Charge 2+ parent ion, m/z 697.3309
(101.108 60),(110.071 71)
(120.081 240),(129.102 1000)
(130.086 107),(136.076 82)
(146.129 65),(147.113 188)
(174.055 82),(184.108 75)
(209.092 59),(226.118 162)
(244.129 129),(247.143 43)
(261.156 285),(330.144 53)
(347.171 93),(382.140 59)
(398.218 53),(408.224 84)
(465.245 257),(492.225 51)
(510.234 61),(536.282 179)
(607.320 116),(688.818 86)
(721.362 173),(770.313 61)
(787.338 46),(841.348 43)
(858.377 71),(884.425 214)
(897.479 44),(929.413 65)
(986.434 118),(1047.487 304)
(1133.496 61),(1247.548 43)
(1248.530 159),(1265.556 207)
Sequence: KW(diox)YYNAAGFNK (confidence 0.90)
Mods: dioxidation on W2
Formula: C66H88N16O18
Calculated mass: 1392.6462 Da
Mass error: +0.7 ppm
Source protein: Cytochrome b-c1 complex subunit 7 (UQCRB, P14927)
Observed mass: 1392.647 Da
Stretches of unproven order: none
What each peak is: 147.113 -> y1; 261.156 -> y2; 408.224 -> y3; 465.245 -> y4; 536.282 -> y5; 607.320 -> y6; 721.362 -> y7; 884.425 -> y8; 1047.487 -> y9; 1265.556 -> y10; 347.171 -> b2; 510.234 -> b3; 787.338 -> b5; 858.377 -> b6; 929.413 -> b7; 986.434 -> b8; 1133.496 -> b9; 1247.548 -> b10; 129.102 -> y1-H2O; 130.086 -> y1-NH3; 244.129 -> y2-NH3; 1248.530 -> y10-NH3; 330.144 -> b2-NH3; 492.225 -> b3-H2O; 770.313 -> b5-NH3; 841.348 -> b6-NH3; 101.108 -> a1; 688.818 -> prec-NH3++; 382.140 -> internal-W(diox)Y; 120.081 -> F immonium; 136.076 -> Y immonium

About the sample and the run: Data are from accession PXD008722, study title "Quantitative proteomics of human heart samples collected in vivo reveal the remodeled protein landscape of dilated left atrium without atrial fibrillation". The sample was prepared from Homo sapiens. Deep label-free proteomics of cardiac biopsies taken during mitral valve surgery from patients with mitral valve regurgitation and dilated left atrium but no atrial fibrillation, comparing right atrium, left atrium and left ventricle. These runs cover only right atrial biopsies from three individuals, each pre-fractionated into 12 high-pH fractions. Recorded for this sample: material: right atrium biopsy; clinical group: mitral valve regurgitation; fraction: 6. Digestion enzyme: trypsin. These are HCD spectra acquired on Q Exactive.